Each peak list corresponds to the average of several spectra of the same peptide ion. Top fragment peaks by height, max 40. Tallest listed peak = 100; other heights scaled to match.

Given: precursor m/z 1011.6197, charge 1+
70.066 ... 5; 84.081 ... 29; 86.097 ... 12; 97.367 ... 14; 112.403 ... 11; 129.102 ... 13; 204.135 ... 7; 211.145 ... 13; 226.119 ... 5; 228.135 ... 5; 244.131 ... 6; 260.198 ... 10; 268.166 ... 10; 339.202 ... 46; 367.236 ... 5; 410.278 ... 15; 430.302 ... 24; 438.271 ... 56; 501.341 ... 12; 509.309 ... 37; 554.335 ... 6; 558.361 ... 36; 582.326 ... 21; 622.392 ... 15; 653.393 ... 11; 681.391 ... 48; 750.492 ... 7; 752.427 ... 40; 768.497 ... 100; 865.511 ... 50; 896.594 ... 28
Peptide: DKPLGAVALK
Certainty: 99%
Next best: none in contention
Mods: none; Monoisotopic mass: 1010.6124 Da; Protein: Maltose/maltodextrin-binding periplasmic protein (malE, P0AEX9); Protein positions: 322-331; Residues whose order the peaks leave open: P3-L4
Marked peaks:
70.066 ... 5 [immonium P]; 84.081 ... 29 [immonium K-NH3]; 86.097 ... 12 [immonium L/I]; 97.367 ... 14 [?]; 112.403 ... 11 [?]; 129.102 ... 13 [y1-H2O+]; 204.135 ... 7 [?]; 211.145 ... 13 [int(PL)]; 226.119 ... 5 [?]; 228.135 ... 5 [int(GAV)]; 244.131 ... 6 [b2+]; 260.198 ... 10 [y2+]; 268.166 ... 10 [int(PLG)]; 339.202 ... 46 [int(PLGA)]; 367.236 ... 5 [?]; 410.278 ... 15 [?]; 430.302 ... 24 [y4+]; 438.271 ... 56 [int(PLGAV)]; 501.341 ... 12 [y5+]; 509.309 ... 37 [int(PLGAVA)]; 554.335 ... 6 [a6+]; 558.361 ... 36 [y6+]; 582.326 ... 21 [b6+]; 622.392 ... 15 [?]; 653.393 ... 11 [a7+]; 681.391 ... 48 [b7+]; 750.492 ... 7 [?]; 752.427 ... 40 [b8+]; 768.497 ... 100 [y8+]; 865.511 ... 50 [b9+]; 896.594 ... 28 [y9+]

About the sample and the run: Material from Escherichia coli was analysed. Which fragmentation method? HCD.